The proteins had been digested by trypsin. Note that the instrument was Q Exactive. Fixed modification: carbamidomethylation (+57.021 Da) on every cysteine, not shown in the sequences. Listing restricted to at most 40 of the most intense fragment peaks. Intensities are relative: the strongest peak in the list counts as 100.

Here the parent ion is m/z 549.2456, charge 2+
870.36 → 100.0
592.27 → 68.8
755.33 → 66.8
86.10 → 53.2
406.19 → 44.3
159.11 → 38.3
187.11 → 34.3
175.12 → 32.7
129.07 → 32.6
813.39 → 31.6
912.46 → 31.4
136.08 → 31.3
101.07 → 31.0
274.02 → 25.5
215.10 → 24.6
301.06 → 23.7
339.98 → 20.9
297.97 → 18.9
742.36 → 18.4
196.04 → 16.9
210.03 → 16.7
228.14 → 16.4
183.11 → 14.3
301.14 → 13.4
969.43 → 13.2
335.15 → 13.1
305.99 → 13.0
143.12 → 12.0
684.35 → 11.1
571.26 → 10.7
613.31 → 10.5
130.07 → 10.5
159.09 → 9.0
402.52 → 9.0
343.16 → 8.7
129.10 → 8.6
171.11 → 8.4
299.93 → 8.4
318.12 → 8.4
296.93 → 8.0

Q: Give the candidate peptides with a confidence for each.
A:
  GAVDYWACR (confidence 99%)

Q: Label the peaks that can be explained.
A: 101.07 -> a2, 129.07 -> b2, 136.08 -> imm(Y), 143.12 -> int(AV-28), 159.09 -> imm(W), 171.11 -> int(AV), 175.12 -> y1, 187.11 -> int(VD-28), 215.10 -> int(VD), 228.14 -> b3, 318.12 -> y2-17, 335.15 -> y2, 343.16 -> b4, 406.19 -> y3, 592.27 -> y4, 755.33 -> y5, 870.36 -> y6, 969.43 -> y7

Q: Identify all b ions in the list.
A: b2, b3 and b4.

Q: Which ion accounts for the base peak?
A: Ion: y6. m/z: 870.36. Corresponds to the last 6 residues (DYWACR), charge 1+.

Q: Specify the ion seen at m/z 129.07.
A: It is b2 at m/z 129.07: the first 2 residues (GA), charge 1+.

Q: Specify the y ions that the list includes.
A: y1, y2, y3, y4, y5, y6 and y7.